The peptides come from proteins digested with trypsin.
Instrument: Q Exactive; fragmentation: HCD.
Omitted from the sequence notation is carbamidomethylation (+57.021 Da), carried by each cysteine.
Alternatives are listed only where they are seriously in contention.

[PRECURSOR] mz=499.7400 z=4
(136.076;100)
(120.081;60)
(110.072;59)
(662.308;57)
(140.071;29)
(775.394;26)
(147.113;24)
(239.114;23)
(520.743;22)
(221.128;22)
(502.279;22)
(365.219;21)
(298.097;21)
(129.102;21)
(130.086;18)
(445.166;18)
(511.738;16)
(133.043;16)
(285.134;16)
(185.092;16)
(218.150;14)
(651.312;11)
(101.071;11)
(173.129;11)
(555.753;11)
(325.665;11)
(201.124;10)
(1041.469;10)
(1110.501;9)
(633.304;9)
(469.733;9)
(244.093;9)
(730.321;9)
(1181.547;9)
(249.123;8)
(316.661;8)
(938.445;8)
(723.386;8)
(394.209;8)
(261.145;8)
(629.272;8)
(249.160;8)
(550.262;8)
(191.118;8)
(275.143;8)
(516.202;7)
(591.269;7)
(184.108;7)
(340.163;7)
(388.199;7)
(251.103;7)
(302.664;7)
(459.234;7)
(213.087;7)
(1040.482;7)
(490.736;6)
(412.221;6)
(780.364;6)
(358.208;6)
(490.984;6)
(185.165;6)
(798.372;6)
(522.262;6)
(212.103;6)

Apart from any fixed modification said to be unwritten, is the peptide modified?
None to report.

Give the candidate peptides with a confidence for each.
1. QTVTHTFAGDYLCHFAK - firm

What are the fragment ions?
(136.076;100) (imm. Y)
(120.081;60) (imm. F)
(110.072;59) (imm. H)
(662.308;57) (y5)
(140.071;29) (unknown)
(775.394;26) (y6)
(147.113;24) (y1)
(239.114;23) (int(TH))
(520.743;22) (b10-H2O++)
(221.128;22) (int(TF-CO))
(502.279;22) (y4)
(365.219;21) (y3)
(298.097;21) (int(CH))
(129.102;21) (y1-H2O)
(130.086;18) (y1-NH3)
(445.166;18) (int(CHF))
(511.738;16) (unknown)
(133.043;16) (imm. C(cam))
(285.134;16) (int(HF))
(185.092;16) (unknown)
(218.150;14) (y2)
(651.312;11) (b6-NH3)
(101.071;11) (a1)
(173.129;11) (unknown)
(555.753;11) (y9++)
(325.665;11) (b6-H2O++)
(201.124;10) (y2-NH3)
(1041.469;10) (b10-NH3)
(1110.501;9) (y9)
(633.304;9) (unknown)
(469.733;9) (y7++)
(244.093;9) (int(AGD))
(730.321;9) (unknown)
(1181.547;9) (y10)
(249.123;8) (int(TF))
(316.661;8) (unknown)
(938.445;8) (y7)
(723.386;8) (unknown)
(394.209;8) (unknown)
(261.145;8) (unknown)
(629.272;8) (unknown)
(249.160;8) (unknown)
(550.262;8) (b5-NH3)
(191.118;8) (unknown)
(275.143;8) (b5-H2O++)
(516.202;7) (int(CHFA))
(591.269;7) (y10++)
(184.108;7) (unknown)
(340.163;7) (int(THT))
(388.199;7) (y6++)
(251.103;7) (unknown)
(302.664;7) (unknown)
(459.234;7) (unknown)
(213.087;7) (b2-NH3)
(1040.482;7) (b10-H2O)
(490.736;6) (unknown)
(412.221;6) (b4-H2O)
(780.364;6) (unknown)
(358.208;6) (unknown)
(490.984;6) (unknown)
(185.165;6) (unknown)
(798.372;6) (b7-NH3)
(522.262;6) (unknown)
(212.103;6) (b2-H2O)

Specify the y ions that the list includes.
y1, y2, y3, y4, y5, y6, y7, y9 and y10.

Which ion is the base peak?
mz=136.076; ion=imm. Y; description=the immonium ion of tyrosine